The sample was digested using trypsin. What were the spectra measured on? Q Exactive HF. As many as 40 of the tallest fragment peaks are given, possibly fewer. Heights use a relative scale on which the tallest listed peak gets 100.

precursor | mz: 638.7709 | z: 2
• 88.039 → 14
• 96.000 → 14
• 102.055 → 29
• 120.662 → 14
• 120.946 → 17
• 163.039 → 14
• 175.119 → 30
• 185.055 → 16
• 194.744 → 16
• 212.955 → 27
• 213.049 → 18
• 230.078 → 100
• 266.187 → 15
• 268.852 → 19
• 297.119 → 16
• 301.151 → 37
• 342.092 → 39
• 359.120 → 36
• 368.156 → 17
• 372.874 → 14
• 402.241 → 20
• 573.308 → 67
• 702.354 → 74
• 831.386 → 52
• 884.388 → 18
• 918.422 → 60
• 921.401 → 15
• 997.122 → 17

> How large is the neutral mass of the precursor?
1275.527 Da, i.e. (m/z − 1.00728) × 2.

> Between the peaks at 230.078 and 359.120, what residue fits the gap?
The gap amounts to 129.042; the matching residue is glutamate (E) at residue mass 129.043.

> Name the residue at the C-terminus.
R (arginine).

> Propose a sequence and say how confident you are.
- DNESEEGNGGIR, 0.99

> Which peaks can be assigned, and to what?
230.078: b2
702.354: y7
573.308: y6
918.422: y9
831.386: y8
342.092: b3-NH3
359.120: b3
175.119: y1
102.055: imm(E)
402.241: y4
213.049: b2-NH3
88.039: a1